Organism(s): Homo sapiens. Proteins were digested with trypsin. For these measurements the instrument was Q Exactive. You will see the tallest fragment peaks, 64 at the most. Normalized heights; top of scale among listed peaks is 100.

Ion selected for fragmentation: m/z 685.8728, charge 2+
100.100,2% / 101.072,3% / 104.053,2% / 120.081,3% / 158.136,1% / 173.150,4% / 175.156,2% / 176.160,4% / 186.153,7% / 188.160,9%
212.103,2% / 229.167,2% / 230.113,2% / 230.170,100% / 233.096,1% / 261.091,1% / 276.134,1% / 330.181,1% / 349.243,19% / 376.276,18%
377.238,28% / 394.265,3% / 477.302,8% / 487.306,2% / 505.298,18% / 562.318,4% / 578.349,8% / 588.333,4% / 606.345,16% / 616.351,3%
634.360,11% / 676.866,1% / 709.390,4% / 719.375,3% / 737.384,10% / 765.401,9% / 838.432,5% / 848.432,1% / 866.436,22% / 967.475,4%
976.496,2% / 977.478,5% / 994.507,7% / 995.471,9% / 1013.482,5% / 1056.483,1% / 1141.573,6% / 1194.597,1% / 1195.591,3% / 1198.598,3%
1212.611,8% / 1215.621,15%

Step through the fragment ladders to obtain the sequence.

Taking the precursor at m/z 685.8728 with its charge of 2+, we get a neutral mass of 1369.731 Da.

y ions: C-terminus first, starting mass water plus a proton (19.018):
y1 376.276: +357.258 = K(+229.16)
y3 634.360: +258.084 = perhaps E + E
y4 765.401: +131.041 = M
y6 994.507: +229.106 = a gap (could be Q + T, in either order)
The whole peptide (MH+) lies 376.23 above the last y ion, matching F with the terminal +229.16

b-ion ladder, read starting at the N-terminus, from a single proton (1.007):
b1 377.238: +376.231 = F with the terminal +229.16
b2 505.298: +128.060 = Q
b3 606.345: +101.047 = T
b4 737.384: +131.039 = M
b5 866.436: +129.052 = E
b6 995.471: +129.035 = E
What remains between the final b ion and the whole peptide (MH+, less water)? 357.26 = K(+229.16)

Answer: the peptide is [TMT6plex]-FQTMEEK[TMT6plex], with calculated mass 1369.732 Da.

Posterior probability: 0.99
Peak labels: 376.276 y1 +K[TMT6plex], 634.360 y3 +EE, 765.401 y4 +M, 994.507 y6 +QT, 377.238 b1 +[TMT6plex]-F, 505.298 b2 +Q, 606.345 b3 +T, 737.384 b4 +M, 866.436 b5 +E, 995.471 b6 +E, 487.306 y2-H2O, 616.351 y3-H2O, 976.496 y6-H2O, 588.333 b3-H2O, 719.375 b4-H2O, 349.243 a1, 477.302 a2, 578.349 a3, 709.390 a4, 838.432 a5, 967.475 a6, 676.866 prec-H2O++, 212.103 QT-H2O internal, 230.113 QT internal, 233.096 TM internal, 261.091 ME internal, 101.072 immonium Q, 104.053 immonium M, 120.081 immonium F, 230.170 cleaved tag